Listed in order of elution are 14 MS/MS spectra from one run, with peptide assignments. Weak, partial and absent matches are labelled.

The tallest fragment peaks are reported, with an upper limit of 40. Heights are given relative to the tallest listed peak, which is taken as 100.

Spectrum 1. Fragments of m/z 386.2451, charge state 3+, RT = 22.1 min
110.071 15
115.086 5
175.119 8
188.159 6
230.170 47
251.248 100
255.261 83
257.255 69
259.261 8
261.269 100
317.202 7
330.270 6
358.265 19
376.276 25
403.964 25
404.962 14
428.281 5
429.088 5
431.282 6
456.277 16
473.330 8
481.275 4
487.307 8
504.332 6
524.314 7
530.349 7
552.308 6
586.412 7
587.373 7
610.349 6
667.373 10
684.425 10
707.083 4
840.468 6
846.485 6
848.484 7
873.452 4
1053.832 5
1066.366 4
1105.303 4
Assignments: y1 +K(tmt) 376.276, y2 +P 473.330, y3 +G 530.349, y4 +G 587.373, y5 +P 684.425, b1 +(tmt)-S 317.202, y1-H2O 358.265, b2-NH3 456.277, b4-NH3 610.349, b5-NH3 667.373, cleaved tag 230.170
Putative peptide: (tmt)-SRPGGPK(tmt) (90%)
Theoretical neutral mass: 1155.7130 Da
Matched intensity: 23%
Cleavages seen: 6 of 6

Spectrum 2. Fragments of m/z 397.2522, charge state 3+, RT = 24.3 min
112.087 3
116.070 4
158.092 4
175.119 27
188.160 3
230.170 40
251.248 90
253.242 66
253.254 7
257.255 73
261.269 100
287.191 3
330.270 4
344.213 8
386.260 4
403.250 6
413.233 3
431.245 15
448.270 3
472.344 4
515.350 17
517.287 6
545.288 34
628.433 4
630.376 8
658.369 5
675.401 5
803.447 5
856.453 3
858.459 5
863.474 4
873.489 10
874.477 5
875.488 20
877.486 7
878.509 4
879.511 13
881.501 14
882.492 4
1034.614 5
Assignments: y1 +R 175.119, b1 +(tmt)-G 287.191, b2 +G 344.213, b3 +S 431.245, b4 +N 545.288, b5 +I 658.369, y1-NH3 158.092, y2-NH3 515.350, y3-NH3 628.433, b3-H2O 413.233, a3 403.250, a5 630.376, imm. R-NH3 112.087, cleaved tag 230.170
Putative peptide: (tmt)-GGSNIK(tmt)R (90%)
Theoretical neutral mass: 1188.7344 Da
Matched intensity: 27%
Cleavages seen: 6 of 6

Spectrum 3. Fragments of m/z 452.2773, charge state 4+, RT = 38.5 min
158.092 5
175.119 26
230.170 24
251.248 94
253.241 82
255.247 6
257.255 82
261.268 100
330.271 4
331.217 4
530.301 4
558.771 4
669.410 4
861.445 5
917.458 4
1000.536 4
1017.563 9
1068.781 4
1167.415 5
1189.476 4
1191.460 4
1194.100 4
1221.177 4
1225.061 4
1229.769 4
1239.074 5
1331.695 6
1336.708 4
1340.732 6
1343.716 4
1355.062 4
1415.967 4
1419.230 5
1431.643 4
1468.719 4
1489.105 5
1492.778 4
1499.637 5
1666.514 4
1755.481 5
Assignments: y1 +R 175.119, y6 1017.563, b1 +(tmt)-T 331.217, y1-NH3 158.092, y6-NH3 1000.536, cleaved tag 230.170
Putative peptide: (tmt)-TTK(tmt)PC(cam)K(tmt)VER (75%); other (25%)

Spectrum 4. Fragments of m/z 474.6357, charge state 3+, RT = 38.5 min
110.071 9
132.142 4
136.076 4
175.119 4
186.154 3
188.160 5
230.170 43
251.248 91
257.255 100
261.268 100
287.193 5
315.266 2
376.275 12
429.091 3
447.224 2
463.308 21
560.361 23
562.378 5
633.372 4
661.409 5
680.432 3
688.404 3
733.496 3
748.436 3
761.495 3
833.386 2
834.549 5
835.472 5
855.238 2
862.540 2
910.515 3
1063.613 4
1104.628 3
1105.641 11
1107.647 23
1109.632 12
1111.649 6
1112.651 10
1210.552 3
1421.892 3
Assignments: y1 +K(tmt) 376.275, y2 +S 463.308, y3 +P 560.361, y4 +T 661.409, y5 +S 748.436, y6 +S 835.472, b3 +(tmt)-K(tmt)SS 761.495, b4 +T 862.540, a3 733.496, a4 834.549, precursor 1421.892, cleaved tag 230.170
Putative peptide: (tmt)-K(tmt)SSTPSK(tmt) (90%)
Theoretical neutral mass: 1420.8858 Da
Matched intensity: 23%
Cleavages seen: 6 of 6

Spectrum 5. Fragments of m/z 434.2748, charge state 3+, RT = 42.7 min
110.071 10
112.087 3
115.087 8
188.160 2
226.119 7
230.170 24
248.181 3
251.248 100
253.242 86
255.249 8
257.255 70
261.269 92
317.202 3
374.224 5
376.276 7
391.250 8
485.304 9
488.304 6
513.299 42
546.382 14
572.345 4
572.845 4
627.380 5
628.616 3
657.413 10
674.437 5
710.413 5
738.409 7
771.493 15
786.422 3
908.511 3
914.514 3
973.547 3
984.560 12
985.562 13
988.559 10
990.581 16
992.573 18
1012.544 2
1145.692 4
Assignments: y1 +K(tmt) 376.276, y3 +LG 546.382, y4 +Q 674.437, y5 +P 771.493, b1 +(tmt)-S 317.202, b2 +G 374.224, b4 +RP 627.380, y4-NH3 657.413, b3-NH3 513.299, b5-NH3 738.409, b7-NH3 908.511, imm. R-NH3 112.087, cleaved tag 230.170
Putative peptide: (tmt)-SGRPQLGK(tmt) (95%)
Theoretical neutral mass: 1299.8029 Da
Matched intensity: 22%
Cleavages seen: 6 of 7

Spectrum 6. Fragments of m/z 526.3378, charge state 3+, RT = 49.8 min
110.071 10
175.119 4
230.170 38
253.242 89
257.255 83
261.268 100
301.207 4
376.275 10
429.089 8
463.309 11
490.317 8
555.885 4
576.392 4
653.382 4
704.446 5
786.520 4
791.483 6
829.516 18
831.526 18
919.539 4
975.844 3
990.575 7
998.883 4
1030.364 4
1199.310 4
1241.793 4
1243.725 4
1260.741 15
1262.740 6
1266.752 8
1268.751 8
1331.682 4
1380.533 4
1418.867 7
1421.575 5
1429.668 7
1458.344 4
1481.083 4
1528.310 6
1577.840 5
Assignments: y1 +K(tmt) 376.275, y2 +S 463.309, y3 +L 576.392, y4 +Q 704.446, y5 +S 791.483, y6 +Q 919.539, y7 +A 990.575, b3 +(tmt)-K(tmt)AQ 786.520, cleaved tag 230.170
Putative peptide: (tmt)-K(tmt)AQSQLSK(tmt) (90%)
Theoretical neutral mass: 1575.9917 Da
Matched intensity: 16%
Cleavages seen: 7 of 7

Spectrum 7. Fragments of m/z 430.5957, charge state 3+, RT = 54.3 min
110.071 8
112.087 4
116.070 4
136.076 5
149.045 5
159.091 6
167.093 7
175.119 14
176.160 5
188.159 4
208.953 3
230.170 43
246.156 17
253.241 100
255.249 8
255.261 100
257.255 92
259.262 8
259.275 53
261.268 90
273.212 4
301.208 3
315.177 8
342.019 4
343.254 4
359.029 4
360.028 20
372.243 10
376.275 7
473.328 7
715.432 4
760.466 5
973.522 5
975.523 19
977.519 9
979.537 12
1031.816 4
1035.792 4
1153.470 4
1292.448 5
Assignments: y1 +R 175.119, y2 +A 246.156, b1 +(tmt)-A 301.208, b2 +A 372.243, y4-NH3 715.432, a1 273.212, imm. R-NH3 112.087, imm. W 159.091, cleaved tag 230.170
Putative peptide: (tmt)-AAWK(tmt)EAR (50%); other (50%)

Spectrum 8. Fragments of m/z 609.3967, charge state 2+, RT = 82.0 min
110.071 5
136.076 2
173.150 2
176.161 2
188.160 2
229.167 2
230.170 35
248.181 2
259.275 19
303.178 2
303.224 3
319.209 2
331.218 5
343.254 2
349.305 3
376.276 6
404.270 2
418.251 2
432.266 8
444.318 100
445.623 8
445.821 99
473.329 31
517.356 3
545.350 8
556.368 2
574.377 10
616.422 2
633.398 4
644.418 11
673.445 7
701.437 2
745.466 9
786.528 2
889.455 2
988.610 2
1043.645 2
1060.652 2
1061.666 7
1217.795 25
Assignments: y1 +K(tmt) 376.276, y2 +P 473.329, y3 +T 574.377, y4 +V 673.445, y5 +L 786.528, b1 +(tmt)-T 331.218, b2 +T 432.266, b3 +L 545.350, b4 +V 644.418, b5 +T 745.466, y3-H2O 556.368, a1 303.224, a2 404.270, a3 517.356, a4 616.422, precursor 1217.795, cleaved tag 230.170
Putative peptide: (tmt)-TTLVTPK(tmt) (98%)
Theoretical neutral mass: 1216.7797 Da
Matched intensity: 38%
Cleavages seen: 6 of 6

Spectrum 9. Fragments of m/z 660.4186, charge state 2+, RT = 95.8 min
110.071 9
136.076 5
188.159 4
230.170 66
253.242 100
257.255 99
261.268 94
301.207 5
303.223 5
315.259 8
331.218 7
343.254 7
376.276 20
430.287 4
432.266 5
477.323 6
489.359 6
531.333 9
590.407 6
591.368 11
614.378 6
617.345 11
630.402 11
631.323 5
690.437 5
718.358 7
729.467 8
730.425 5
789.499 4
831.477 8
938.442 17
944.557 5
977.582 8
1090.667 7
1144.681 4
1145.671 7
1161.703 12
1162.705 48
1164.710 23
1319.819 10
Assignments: y1 +K(tmt) 376.276, y2 +L 489.359, y3 +T 590.407, b1 +(tmt)-T 331.218, b2 +T 432.266, b4 +AN 617.345, b5 +L 730.425, b6 +T 831.477, b7 +L 944.557, a1 303.223, cleaved tag 230.170
Putative peptide: (tmt)-TTANLTLK(tmt) (85%); (tmt)-LSTVVSQK(tmt) (5%)
More than one peptide fits the precursor and some of the fragments.
Theoretical neutral mass: 1318.8226 Da
Matched intensity: 21%
Cleavages seen: 6 of 7

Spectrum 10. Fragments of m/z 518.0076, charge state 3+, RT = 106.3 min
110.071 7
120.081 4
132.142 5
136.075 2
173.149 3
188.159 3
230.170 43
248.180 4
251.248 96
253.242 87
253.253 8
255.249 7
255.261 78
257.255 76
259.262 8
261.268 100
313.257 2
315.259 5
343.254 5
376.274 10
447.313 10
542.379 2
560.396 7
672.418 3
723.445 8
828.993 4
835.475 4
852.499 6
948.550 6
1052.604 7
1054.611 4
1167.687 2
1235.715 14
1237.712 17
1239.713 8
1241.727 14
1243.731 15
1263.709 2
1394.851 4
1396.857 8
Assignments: y1 +K(tmt) 376.274, y2 +A 447.313, y3 +L 560.396, y5 +EY 852.499, b1 +(tmt)-I 343.254, y5-NH3 835.475, a1 315.259, imm. Y 136.075, cleaved tag 230.170
Putative peptide: (tmt)-IK(tmt)EYLAK(tmt) (85%); other (15%)
Theoretical neutral mass: 1551.0005 Da
Matched intensity: 13%
Cleavages seen: 5 of 6

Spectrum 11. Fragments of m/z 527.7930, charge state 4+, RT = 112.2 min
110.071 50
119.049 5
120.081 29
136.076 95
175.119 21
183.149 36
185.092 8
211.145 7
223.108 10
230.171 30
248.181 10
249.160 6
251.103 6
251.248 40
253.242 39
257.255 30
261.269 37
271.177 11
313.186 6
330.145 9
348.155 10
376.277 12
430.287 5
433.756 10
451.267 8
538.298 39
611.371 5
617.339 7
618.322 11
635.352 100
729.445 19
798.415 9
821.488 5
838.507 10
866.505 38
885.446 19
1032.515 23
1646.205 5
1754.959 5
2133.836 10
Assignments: nothing assigned
Putative peptide: unknown

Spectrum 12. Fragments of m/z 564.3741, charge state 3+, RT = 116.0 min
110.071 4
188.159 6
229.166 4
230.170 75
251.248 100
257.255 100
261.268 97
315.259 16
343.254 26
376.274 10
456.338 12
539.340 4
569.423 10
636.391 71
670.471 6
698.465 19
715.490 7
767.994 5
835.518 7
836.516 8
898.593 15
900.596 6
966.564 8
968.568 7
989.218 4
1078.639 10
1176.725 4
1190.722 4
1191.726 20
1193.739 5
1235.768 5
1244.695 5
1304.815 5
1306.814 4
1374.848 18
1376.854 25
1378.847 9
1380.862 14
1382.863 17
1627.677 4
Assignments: y1 +K(tmt) 376.274, y2 +Y 539.340, y3 +P 636.391, y6 +LEK(tmt) 1235.768, b1 +(tmt)-I 343.254, b2 +I 456.338, b3 +L 569.423, b4 +E 698.465, a1 315.259, a4 670.471, cleaved tag 230.170
Putative peptide: (tmt)-IILEK(tmt)PYK(tmt) (95%)
Theoretical neutral mass: 1690.1002 Da
Matched intensity: 33%
Cleavages seen: 7 of 7

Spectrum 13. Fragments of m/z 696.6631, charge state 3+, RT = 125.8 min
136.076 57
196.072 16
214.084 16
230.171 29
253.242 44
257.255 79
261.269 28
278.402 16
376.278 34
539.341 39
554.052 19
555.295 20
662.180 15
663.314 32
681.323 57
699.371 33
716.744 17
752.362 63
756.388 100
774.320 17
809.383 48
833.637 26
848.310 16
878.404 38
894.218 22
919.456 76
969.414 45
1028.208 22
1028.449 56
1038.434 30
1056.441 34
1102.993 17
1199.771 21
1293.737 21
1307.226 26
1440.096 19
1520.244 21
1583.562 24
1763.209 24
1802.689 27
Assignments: y1 +K(tmt) 376.278, y2 +Y 539.341, y3 +C(cam) 699.371, y4 +G 756.388, y5 +Y 919.456, b4 681.323, b5 +A 752.362, b6 +G 809.383, b7 +C(cam) 969.414, b8 +S 1056.441, b4-H2O 663.314, b8-H2O 1038.434, a8 1028.449, imm. Y 136.076, cleaved tag 230.171
Putative peptide: (tmt)-FC(cam)GSAGC(cam)SLYGC(cam)YK(tmt) (99%)
Theoretical neutral mass: 2086.9680 Da
Matched intensity: 55%
Cleavages seen: 10 of 13

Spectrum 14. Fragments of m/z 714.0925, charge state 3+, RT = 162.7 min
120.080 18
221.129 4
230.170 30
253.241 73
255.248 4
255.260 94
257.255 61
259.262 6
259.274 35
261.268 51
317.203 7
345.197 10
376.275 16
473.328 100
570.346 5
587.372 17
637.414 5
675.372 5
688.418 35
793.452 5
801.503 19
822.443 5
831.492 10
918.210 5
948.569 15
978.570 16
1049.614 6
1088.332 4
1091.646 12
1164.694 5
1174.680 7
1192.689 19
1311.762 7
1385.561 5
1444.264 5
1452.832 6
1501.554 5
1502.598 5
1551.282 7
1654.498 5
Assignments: y1 +K(tmt) 376.275, y2 +P 473.328, y3 +N 587.372, y4 +T 688.418, y5 +L 801.503, y6 +F 948.569, y7 +T 1049.614, b1 +(tmt)-D 345.197, b3 +K(tmt)E 831.492, b4 +F 978.570, b5 +L 1091.646, b6 +T 1192.689, b8 +FL 1452.832, y3-NH3 570.346, b6-H2O 1174.680, a1 317.203, a6 1164.694, imm. F 120.080, cleaved tag 230.170
Putative peptide: (tmt)-DK(tmt)EFLTFLTNPK(tmt) (99%)
Theoretical neutral mass: 2139.2548 Da
Matched intensity: 47%
Cleavages seen: 10 of 11

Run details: Sample origin: Mytilus galloprovincialis. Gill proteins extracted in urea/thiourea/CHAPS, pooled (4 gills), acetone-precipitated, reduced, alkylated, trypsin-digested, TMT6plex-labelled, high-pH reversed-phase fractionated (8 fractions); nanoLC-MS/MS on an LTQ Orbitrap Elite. Sample conditions: run type: fraction series; material: gills; mixed conditions: control, solvent control (acetone) and TDCPP 10 µg/L at 7 and 28 days; extract: high pH reversed-phase peptide fraction; fraction: fraction 7. Digestion: trypsin. The experiment used LTQ Orbitrap Elite as its mass spectrometer.